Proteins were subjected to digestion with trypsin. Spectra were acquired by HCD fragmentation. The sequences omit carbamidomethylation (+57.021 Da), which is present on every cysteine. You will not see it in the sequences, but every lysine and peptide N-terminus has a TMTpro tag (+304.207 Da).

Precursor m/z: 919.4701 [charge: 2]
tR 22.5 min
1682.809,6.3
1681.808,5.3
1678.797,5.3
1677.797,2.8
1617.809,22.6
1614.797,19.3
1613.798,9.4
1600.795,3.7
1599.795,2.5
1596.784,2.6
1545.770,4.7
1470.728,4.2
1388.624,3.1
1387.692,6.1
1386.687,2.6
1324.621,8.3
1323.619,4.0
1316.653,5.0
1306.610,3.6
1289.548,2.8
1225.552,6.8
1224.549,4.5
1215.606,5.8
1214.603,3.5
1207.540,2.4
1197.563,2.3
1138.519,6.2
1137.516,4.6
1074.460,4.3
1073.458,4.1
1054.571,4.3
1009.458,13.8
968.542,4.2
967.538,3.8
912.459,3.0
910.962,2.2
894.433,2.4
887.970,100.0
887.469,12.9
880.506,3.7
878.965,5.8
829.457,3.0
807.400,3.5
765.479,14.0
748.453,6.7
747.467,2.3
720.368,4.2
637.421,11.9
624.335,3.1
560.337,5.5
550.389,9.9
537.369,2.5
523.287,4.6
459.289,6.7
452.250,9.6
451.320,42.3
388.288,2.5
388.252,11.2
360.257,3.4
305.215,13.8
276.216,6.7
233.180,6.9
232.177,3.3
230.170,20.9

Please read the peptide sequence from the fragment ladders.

A neutral mass of 1836.926 Da follows from the precursor at m/z 919.4701 with charge 2+.

Series: y; read from: C-terminus; start: water plus a proton (19.018):
y1 451.320: +432.302 = K(+304.21)
y2 550.389: +99.069 = V
y3 637.421: +87.032 = S
y4 765.479: +128.058 = Q
y5 880.506: +115.027 = D
y6 967.538: +87.032 = S
y7 1054.571: +87.033 = S
y8 1214.603: +160.032 = C(+57.02)
y10 1386.687: +172.084 = maybe A + T; order not shown
Between the last y ion and the whole peptide (MH+): 451.25 = M(+15.99) with the terminal +304.21

b-ion ladder, read starting at the N-terminus, from a single proton (1.007):
b1 452.250: +451.243 = M(+15.99) with the terminal +304.21
b2 523.287: +71.037 = A
b3 624.335: +101.048 = T
b? 1073.458: +449.123 = a gap, left open

The matched peptide reads M(ox)ATCSSDQSVK and has a calculated mass of 1836.921 Da.

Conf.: 0.99
Assigned peaks:
305.215 cleaved tag
451.320 y1
452.250 b1
459.289 b2-CH4SO
523.287 b2
550.389 y2
560.337 b3-CH4SO
624.335 b3
637.421 y3
720.368 b4-CH4SO
747.467 y4-H2O
748.453 y4-NH3
765.479 y4
807.400 b5-CH4SO
880.506 y5
887.469 precursor-CH4SO^2+
894.433 b6-CH4SO
910.962 precursor-NH3^2+
967.538 y6
968.542 y6 13C
1009.458 b7-CH4SO
1054.571 y7
1073.458 b7
1074.460 b7 13C
1137.516 b8-CH4SO
1138.519 b8-CH4SO 13C
1214.603 y8
1224.549 b9-CH4SO
1225.552 b9-CH4SO 13C
1323.619 b10-CH4SO
1386.687 y10